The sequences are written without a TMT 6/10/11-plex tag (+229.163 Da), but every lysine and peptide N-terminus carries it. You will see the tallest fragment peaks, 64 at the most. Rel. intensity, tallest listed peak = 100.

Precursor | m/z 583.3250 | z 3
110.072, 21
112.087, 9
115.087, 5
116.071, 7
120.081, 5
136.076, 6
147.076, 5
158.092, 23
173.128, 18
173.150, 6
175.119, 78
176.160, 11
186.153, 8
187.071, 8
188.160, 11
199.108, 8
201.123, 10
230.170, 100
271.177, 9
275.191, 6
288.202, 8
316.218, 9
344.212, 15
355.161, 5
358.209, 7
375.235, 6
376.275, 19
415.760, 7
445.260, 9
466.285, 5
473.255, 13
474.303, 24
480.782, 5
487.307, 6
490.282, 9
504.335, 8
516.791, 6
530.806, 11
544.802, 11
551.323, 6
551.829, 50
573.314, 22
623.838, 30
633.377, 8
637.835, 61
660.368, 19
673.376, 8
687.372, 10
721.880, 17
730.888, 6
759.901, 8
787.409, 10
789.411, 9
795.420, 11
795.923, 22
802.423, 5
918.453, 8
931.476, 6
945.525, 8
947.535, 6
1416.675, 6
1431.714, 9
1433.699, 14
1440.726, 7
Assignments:
immonium R-NH3	112.09
y1-NH3	158.09
int. SI-CO	173.13
y1	175.12
int. EG	187.07
int. SI	201.12
intact tag	230.17
y2-NH3	271.18
y2	288.20
a1	316.22
b1	344.21
y3-NH3	358.21
y3	375.24
b3++	415.76
a2	445.26
b2	473.26
y4	474.30
int. EK	487.31
b5++	544.80
b6++	573.31
b7++	637.84
y6	660.37
int. KEEG	673.38
b8++	687.37
b9-H2O++	721.88
b9++	730.89
y7	789.41
y8	918.45
Sequence: NEKEEGEVSIR
Estimated confidence: 99%
Elemental formula: C68[13C]8H128N18[15N]2O26
Calculated mass: 1746.9518 Da
Precursor error: +0.8 ppm
Share of listed intensity explained: 59%
Backbone bonds with an ion: 10 of 10
Protein: Uncharacterized protein (KIW84_032973, A0A9D4XWD7)
Residues: 138-148
Order not fixed by the main ion series: none

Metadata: Sample from Lathyrus oleraceus subsp. oleraceus. The sample: material: seed protein isolate. The digest was prepared with trypsin. Instrument used: Q Exactive. Fragmentation used: HCD.